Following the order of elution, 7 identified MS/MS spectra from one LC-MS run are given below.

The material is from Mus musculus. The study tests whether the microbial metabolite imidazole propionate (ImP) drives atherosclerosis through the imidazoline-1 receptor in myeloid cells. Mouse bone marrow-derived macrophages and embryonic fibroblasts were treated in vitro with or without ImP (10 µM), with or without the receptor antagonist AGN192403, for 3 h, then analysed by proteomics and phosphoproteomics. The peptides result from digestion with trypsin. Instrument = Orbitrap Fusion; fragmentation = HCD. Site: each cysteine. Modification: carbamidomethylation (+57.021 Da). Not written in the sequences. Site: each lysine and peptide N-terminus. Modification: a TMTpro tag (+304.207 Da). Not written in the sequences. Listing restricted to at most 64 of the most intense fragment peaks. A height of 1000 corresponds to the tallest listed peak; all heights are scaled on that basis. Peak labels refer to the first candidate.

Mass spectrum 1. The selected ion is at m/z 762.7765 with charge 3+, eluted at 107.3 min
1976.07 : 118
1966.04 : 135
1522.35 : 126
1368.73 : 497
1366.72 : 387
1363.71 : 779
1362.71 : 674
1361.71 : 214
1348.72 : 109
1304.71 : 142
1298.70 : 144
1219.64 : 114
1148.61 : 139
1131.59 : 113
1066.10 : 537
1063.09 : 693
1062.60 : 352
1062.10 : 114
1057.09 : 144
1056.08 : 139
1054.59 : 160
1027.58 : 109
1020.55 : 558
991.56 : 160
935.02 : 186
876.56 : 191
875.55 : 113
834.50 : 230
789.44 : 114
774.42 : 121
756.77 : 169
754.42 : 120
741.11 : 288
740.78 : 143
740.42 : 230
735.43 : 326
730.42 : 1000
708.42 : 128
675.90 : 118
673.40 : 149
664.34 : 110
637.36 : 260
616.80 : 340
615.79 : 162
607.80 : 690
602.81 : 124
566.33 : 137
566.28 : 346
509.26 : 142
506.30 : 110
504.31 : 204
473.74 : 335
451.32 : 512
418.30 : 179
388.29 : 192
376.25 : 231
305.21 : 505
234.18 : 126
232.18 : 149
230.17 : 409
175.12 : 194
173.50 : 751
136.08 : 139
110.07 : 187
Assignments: 451.32 [y1], 708.42 [y3], 935.02 [y10++], 418.30 [b1], 789.44 [b4], 675.90 [b6++], 740.42 [b7++], 756.77 [parent-H2O+++], 305.21 [tag ion]
Top candidate: LNQEKEEVEQK
Match probability: 0.90
Molecular formula: C81[13C]21H171N19[15N]6O32 | Share of listed intensity explained: 13% | Bond coverage: 6 of 10 | Protein's organism: Mus musculus

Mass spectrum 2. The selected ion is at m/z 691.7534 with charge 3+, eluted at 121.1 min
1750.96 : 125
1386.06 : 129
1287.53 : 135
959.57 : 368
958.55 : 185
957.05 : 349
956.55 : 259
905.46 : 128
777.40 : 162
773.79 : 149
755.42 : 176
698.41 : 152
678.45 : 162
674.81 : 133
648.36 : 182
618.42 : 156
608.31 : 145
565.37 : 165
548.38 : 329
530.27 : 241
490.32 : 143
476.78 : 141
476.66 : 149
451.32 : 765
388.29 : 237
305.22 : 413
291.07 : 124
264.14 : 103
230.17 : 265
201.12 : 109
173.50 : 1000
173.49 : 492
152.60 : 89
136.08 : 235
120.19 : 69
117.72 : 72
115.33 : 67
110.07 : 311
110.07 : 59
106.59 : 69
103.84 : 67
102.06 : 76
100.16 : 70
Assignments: 451.32 [y1], 698.41 [y9++], 565.37 [b2], 678.45 [b3], 136.08 [imm Y], 305.22 [tag ion]
Top candidate: IFISAPYWLINK
Match probability: 0.90
Molecular formula: C90[13C]14H159N17[15N]4O22 | Share of listed intensity explained: 21% | Bond coverage: 3 of 11 | Protein's organism: Mus musculus

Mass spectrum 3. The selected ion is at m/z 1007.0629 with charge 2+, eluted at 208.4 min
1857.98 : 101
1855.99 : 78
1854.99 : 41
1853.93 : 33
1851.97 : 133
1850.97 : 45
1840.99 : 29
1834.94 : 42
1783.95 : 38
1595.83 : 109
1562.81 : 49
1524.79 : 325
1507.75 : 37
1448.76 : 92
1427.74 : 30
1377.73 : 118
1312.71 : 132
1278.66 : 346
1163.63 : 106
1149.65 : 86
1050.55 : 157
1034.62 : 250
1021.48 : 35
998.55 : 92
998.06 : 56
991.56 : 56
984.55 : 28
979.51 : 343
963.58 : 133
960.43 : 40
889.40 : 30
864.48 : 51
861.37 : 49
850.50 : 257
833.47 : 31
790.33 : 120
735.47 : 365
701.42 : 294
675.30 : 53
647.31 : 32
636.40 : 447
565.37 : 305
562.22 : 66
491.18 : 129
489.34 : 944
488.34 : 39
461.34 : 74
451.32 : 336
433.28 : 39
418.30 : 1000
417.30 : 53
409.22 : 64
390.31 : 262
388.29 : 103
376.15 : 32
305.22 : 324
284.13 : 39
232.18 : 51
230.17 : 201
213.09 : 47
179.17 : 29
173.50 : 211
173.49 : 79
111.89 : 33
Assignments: 451.32 [y1], 565.37 [y2], 636.40 [y3], 735.47 [y4], 850.50 [y5], 963.58 [y6], 1034.62 [y7], 1149.65 [y8], 1312.71 [y9], 1427.74 [y10], 1524.79 [y11], 1595.83 [y12], 418.30 [b1], 489.34 [b2], 701.42 [b4], 864.48 [b5], 979.51 [b6], 1050.55 [b7], 1163.63 [b8], 1278.66 [b9], 1377.73 [b10], 1448.76 [b11], 1562.81 [b12], 833.47 [y5-NH3], 1507.75 [y11-NH3], 390.31 [a1], 461.34 [a2], 998.06 [parent-H2O++], 998.55 [parent-NH3++], 213.09 [PD internal], 284.13 [APD internal], 376.15 [PDY internal], 491.18 [PDYD internal], 562.22 [PDYDA internal], 675.30 [PDYDAL internal], 305.22 [tag ion]
Top candidate: LAPDYDALDVANK
Match probability: 0.99
Molecular formula: C78[13C]14H147N17[15N]4O28 | Share of listed intensity explained: 80% | Bond coverage: 12 of 12 | Protein's organism: Mus musculus

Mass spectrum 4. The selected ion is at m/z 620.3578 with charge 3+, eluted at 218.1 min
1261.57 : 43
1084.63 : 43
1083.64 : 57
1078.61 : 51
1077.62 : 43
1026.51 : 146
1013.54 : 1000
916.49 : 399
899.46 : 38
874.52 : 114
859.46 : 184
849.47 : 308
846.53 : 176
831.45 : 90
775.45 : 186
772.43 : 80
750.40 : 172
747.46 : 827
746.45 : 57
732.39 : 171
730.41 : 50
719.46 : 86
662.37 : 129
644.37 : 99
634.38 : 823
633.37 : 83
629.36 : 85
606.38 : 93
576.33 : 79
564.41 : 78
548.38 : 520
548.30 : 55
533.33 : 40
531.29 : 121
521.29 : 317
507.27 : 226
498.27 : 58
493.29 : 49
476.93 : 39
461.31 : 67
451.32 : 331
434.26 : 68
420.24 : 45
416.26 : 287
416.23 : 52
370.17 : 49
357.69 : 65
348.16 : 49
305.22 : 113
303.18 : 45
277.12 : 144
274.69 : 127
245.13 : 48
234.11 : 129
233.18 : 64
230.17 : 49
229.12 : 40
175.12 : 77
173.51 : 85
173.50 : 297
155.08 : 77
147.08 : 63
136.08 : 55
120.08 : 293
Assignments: 175.12 [y1], 303.18 [y3], 416.26 [y4], 531.29 [y5], 644.37 [y6], 772.43 [y7], 859.46 [y8], 916.49 [y9], 1013.54 [y10], 507.27 [y10++], 521.29 [b2], 634.38 [b3], 747.46 [b4], 846.53 [b5], 899.46 [y9-NH3], 498.27 [y10-H2O++], 493.29 [a2], 606.38 [a3], 719.46 [a4], 155.08 [PG internal], 229.12 [LD internal], 370.17 [PGSQ internal], 305.22 [tag ion]
Top candidate: SELLVPGSQLDLGAR
Match probability: 0.99
Molecular formula: C75[13C]7H140N20[15N]2O26 | Share of listed intensity explained: 53% | Bond coverage: 12 of 14 | Protein's organism: Mus musculus

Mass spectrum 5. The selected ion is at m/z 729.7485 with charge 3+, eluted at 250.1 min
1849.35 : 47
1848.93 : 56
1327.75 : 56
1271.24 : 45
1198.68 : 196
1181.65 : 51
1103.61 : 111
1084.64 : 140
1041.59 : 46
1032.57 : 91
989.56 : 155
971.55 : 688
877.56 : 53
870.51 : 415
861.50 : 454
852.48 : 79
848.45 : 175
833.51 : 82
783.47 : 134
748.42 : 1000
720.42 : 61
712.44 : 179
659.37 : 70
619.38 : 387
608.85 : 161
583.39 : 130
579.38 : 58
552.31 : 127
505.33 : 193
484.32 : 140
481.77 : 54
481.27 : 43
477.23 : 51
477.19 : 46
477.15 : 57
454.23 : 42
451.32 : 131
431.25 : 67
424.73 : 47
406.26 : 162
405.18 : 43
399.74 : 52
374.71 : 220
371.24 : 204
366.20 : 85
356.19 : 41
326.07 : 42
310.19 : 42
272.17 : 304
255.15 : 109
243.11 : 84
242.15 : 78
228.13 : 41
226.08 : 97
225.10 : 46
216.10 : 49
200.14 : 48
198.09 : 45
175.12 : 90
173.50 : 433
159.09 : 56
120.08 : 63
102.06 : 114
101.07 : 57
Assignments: 175.12 [y1], 272.17 [y2], 371.24 [y3], 484.32 [y4], 583.39 [y5], 712.44 [y6], 783.47 [y7], 870.51 [y8], 971.55 [y9], 1084.64 [y10], 1198.68 [y11], 720.42 [y13++], 406.26 [b1], 505.33 [b2], 619.38 [b3], 748.42 [b4], 861.50 [b5], 989.56 [b6], 1103.61 [b7], 255.15 [y2-NH3], 1181.65 [y11-NH3], 833.51 [a5], 200.14 [NL-CO internal], 228.13 [NL internal], 242.15 [LQ internal], 243.11 [QN internal], 356.19 [LQN internal], 101.07 [imm Q], 102.06 [imm E]
Top candidate: TVNELQNLTSAEVIVPR
Match probability: 0.99
Molecular formula: C89[13C]7H164N24[15N]2O31 | Share of listed intensity explained: 67% | Bond coverage: 16 of 16 | Protein's organism: Mus musculus

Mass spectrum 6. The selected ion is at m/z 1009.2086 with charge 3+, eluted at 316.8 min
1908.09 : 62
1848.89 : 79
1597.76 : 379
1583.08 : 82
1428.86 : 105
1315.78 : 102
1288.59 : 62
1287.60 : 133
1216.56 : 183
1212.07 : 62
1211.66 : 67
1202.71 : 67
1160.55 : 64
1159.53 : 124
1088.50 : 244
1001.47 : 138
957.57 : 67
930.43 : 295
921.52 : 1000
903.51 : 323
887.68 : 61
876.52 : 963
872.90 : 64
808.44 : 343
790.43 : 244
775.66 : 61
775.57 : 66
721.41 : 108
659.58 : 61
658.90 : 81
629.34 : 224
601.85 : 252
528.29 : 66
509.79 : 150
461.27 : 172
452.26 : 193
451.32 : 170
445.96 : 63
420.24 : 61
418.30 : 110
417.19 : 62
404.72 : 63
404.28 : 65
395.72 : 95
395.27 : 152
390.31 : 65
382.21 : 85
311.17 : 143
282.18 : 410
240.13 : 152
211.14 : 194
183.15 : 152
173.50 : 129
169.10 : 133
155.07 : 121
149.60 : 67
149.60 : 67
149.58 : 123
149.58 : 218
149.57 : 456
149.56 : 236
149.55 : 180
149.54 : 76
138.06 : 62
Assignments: 528.29 [y6], 629.34 [y7], 930.43 [y10], 1001.47 [y11], 1088.50 [y12], 1159.53 [y13], 1216.56 [y14], 1287.60 [y15], 1597.76 [y19], 721.41 [b4], 808.44 [b5], 921.52 [b6], 1315.78 [b10], 1428.86 [b11], 461.27 [b2-H2O], 790.43 [b5-H2O], 903.51 [b6-H2O], 240.13 [PAA internal], 282.18 [PLA internal], 311.17 [PAAA internal], 382.21 [PAAAA internal], 395.27 [IPLA internal]
Top candidate: SSLESIPLALLPAAAAGASAGEDTAGAGPR
Match probability: 0.90
Molecular formula: C124[13C]7H218N34[15N]2O45 | Share of listed intensity explained: 48% | Bond coverage: 13 of 29 | Protein's organism: Mus musculus

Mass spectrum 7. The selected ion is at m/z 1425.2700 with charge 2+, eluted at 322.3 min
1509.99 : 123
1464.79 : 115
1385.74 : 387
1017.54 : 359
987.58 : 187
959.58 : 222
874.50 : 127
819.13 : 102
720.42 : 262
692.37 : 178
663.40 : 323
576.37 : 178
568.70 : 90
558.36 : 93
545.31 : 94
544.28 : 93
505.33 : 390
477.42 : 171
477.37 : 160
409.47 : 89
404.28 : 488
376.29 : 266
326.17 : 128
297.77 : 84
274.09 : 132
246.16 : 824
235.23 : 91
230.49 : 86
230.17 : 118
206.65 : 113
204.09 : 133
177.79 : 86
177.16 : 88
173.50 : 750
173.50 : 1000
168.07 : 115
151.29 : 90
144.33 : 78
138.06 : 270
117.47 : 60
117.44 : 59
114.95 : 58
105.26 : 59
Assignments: 246.16 [y2], 545.31 [y5], 692.37 [y6], 1017.54 [y9], 1385.74 [y13], 404.28 [b1], 505.33 [b2], 576.37 [b3], 663.40 [b4], 720.42 [b5], 874.50 [b7], 987.58 [b8], 558.36 [b3-H2O], 376.29 [a1], 959.58 [a8], 326.17 [PVE internal], 544.28 [PVEFA internal]
Top candidate: VTASGPGLSAYGVPASLPVEFAIDAR
Match probability: 0.90
Molecular formula: C123[13C]7H206N30[15N]2O39 | Share of listed intensity explained: 52% | Bond coverage: 12 of 25 | Protein's organism: Mus musculus